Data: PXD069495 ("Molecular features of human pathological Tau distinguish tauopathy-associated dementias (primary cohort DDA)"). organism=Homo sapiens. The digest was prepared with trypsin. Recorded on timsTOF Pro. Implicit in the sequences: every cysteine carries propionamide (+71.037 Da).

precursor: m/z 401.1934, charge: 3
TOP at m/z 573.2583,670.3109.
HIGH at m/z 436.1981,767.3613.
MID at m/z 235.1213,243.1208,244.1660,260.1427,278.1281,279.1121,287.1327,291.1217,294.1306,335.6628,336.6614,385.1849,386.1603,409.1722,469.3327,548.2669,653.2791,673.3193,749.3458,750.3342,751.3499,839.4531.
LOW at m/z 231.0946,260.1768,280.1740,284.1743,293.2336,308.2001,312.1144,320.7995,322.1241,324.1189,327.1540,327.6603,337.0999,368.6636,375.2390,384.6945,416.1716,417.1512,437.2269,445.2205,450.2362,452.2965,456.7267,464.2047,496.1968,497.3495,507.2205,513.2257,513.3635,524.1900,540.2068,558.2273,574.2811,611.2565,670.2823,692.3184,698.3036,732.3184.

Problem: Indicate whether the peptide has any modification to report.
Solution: No.

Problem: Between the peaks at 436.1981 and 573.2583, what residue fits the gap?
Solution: The residue mass of histidine (H) is 137.0589, which matches the gap of 137.0602.

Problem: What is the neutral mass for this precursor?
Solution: First m/z − 1.00728, then × 3: 1200.558 Da.

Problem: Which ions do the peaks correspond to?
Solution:
436.1981	y3 +CSR
573.2583	y4 +H
287.1327	y4++
670.3109	y5 +P
335.6628	y5++
767.3613	y6 +P
322.1241	b2 +FC
278.1281	y4-H2O++
653.2791	y5-NH3
750.3342	y6-NH3
294.1306	a2
235.1213	internal PH
308.2001	internal LPP
312.1144	internal HC
496.1968	internal PHCS

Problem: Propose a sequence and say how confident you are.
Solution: FCLPPHCSR
Estimated probability: 0.99